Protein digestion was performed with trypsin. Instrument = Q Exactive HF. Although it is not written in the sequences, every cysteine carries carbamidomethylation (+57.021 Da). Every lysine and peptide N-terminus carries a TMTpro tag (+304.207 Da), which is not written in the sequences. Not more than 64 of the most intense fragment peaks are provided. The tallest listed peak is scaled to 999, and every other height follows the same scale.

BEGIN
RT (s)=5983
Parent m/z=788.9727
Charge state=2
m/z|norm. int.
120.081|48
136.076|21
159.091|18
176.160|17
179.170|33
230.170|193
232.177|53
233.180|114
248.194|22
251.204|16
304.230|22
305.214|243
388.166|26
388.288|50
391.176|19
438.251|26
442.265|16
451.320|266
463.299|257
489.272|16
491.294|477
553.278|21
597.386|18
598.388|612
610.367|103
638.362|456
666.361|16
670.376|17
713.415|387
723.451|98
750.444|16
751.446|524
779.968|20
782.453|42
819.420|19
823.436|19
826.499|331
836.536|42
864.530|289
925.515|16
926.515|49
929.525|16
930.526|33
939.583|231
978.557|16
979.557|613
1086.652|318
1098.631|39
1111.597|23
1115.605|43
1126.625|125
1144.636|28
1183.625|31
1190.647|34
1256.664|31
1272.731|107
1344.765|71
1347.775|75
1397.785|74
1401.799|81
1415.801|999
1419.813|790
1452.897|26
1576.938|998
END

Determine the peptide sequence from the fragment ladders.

For the precursor at m/z 788.9727 in charge state 2+, the neutral mass is 1575.931 Da.

The y series is read from the C-terminus and starts from water plus a proton (19.018):
y1 451.320: +432.302 = K(+304.21)
y2 598.388: +147.068 = F
y3 713.415: +115.027 = D
y4 826.499: +113.084 = L/I
y5 939.583: +113.084 = L/I
y6 1086.652: +147.069 = F
The last y ion falls 490.29 short of MH+, which corresponds to W with the terminal +304.21

b series (read from the N-terminus; start 1.007, a proton):
b1 491.294: +490.287 = W with the terminal +304.21
b2 638.362: +147.068 = F
b3 751.446: +113.084 = L/I
b4 864.530: +113.084 = L/I
b5 979.557: +115.027 = D
b6 1126.625: +147.068 = F
MH+ minus water minus the last b ion: 432.30 = K(+304.21)

The peptide that matches is WFLLDFK, with a calculated mass of 1575.931 Da. These steps cannot tell L from I.

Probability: 99%
Peak assignments: 120.081 -> imm F, 159.091 -> imm W, 305.214 -> whole tag, 451.320 -> y1, 463.299 -> a1, 489.272 -> internal FLLD, 491.294 -> b1, 598.388 -> y2, 610.367 -> a2, 638.362 -> b2, 713.415 -> y3, 723.451 -> a3, 751.446 -> b3, 779.968 -> precursor-H2O++, 826.499 -> y4, 836.536 -> a4, 864.530 -> b4, 939.583 -> y5, 979.557 -> b5, 1086.652 -> y6, 1098.631 -> a6, 1126.625 -> b6, 1576.938 -> precursor